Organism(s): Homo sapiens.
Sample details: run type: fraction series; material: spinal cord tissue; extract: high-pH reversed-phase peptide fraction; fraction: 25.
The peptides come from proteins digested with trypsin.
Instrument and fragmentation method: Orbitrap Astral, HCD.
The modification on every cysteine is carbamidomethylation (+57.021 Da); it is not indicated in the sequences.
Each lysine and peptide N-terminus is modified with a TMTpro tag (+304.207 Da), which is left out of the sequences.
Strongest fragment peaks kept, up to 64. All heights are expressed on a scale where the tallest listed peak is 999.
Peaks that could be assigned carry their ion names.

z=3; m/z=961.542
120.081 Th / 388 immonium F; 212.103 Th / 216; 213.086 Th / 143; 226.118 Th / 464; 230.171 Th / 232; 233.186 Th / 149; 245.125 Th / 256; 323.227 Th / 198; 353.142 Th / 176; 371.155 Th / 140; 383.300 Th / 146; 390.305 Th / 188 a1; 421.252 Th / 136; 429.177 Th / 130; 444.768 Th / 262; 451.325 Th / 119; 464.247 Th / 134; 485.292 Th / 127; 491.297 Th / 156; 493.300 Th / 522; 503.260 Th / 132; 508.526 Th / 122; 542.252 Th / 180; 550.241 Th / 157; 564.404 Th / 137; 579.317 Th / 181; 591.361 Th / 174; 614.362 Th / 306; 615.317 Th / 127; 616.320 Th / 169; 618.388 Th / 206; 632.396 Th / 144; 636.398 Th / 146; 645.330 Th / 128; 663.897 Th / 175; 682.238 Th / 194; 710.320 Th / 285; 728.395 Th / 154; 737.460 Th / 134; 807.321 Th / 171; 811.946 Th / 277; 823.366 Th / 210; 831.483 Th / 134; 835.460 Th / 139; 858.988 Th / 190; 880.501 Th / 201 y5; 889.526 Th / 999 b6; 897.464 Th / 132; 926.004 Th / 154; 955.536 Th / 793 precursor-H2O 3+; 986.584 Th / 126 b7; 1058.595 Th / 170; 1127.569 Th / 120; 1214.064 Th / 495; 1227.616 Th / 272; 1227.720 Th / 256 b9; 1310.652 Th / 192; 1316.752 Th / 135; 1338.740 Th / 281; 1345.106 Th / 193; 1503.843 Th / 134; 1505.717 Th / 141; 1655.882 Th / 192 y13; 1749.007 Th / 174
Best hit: LEALASPQIVAAFTSQAVDQSK
Reliability: 0.90
Other possibilities: n/a
Chemical formula: C116[13C]14H214N28[15N]4O40
Theoretical neutral mass: 2881.6046 Da
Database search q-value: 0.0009
Protein match: Conserved oligomeric Golgi complex subunit 7 (COG7, P83436)
Taxon: Homo sapiens
Observed mass: 2881.604 Da
Residues the ladder does not order: L1-S6, Q8-I9, V10-A17, V18-K22